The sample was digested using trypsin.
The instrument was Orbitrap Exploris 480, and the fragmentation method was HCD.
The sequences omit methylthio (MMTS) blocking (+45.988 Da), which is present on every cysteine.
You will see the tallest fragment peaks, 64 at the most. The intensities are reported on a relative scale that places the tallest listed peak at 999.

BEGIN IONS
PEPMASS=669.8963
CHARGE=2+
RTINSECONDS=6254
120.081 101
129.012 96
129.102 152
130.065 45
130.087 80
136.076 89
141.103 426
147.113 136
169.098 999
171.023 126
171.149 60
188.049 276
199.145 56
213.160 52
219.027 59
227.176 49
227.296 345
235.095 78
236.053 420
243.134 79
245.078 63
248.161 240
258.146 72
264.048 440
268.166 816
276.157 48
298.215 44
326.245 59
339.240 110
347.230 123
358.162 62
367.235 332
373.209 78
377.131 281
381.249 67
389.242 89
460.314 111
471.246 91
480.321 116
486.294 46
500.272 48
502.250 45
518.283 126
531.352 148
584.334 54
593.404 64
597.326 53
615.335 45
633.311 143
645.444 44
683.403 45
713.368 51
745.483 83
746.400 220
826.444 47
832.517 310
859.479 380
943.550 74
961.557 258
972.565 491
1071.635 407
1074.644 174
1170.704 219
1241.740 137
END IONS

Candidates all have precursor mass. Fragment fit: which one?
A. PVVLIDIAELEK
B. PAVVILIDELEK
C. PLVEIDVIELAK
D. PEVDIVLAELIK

Option: B; peptide: PAVVILIDELEK. Matches among the b and y ions: 5 for A, 16 for B, 2 for C and 2 for D.

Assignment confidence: high, 99%
Fragment matches: y1-H2O at 129.10; y1-NH3 at 130.09; a2 at 141.10; y1 at 147.11; b2 at 169.10; internal-VV-CO at 171.15; internal-VV at 199.15; internal-VI at 213.16; internal-IL at 227.18; internal-EL at 243.13; internal-DE at 245.08; y2-H2O at 258.15; b3 at 268.17; y2 at 276.16; internal-VIL at 326.25; a4 at 339.24; internal-IDE at 358.16; b4 at 367.24; y3 at 389.24; internal-LIDE at 471.25; b5 at 480.32; y4-H2O at 500.27; y4 at 518.28; b6 at 593.40; y5 at 633.31; y6 at 746.40; y7 at 859.48; y8 at 972.57; y9 at 1071.64; y10 at 1170.70; y11 at 1241.74